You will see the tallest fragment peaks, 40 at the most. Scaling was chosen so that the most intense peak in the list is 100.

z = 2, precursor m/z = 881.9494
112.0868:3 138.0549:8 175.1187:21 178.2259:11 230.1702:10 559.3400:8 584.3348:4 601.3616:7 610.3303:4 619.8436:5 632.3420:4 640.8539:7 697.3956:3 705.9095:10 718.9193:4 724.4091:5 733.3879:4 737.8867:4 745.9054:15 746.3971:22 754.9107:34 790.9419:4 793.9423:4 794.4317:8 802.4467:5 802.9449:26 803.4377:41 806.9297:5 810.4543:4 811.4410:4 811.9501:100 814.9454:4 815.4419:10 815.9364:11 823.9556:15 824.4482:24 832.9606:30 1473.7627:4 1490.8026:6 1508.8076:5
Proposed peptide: (+229.16)-GTGRPNS(+79.97)PQRLDR
Confidence: 90%
Backbone bonds with an ion: 4 of 12; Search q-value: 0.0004; Source protein: CD2 antigen cytoplasmic tail-binding protein 2 (Cd2bp2, Q9CWK3); Residues: 190-202; Organism: Mus musculus; Observed mass: 1761.884 Da; Residues whose order the peaks leave open: G1-R4, P5-Q9, R10-L11
Identified fragments:
175.1187  y1+
559.3400  y4+
601.3616  b4+
1473.7627  b11+
584.3348  b4-NH3+
794.4317  b6-H2O+
1490.8026  b12-H3PO4+
745.9054  b12-H3PO4++
832.9606  prec-H3PO4++
610.3303  int PQRLD
112.0868  Imm-R-NH3
230.1702  intact tag

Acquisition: Organism: Mus musculus. Sample details: strain: mouse embryonic fibroblasts; material: cells; medium: 25 mM glucose medium; extract: Fe-NTA phosphopeptide enrichment; mixed genotypes: IRE1 knockout and IRE1 knockout with IRE1-HA re-expression. Protein digestion was performed with trypsin. These are HCD spectra acquired on Orbitrap Fusion Lumos.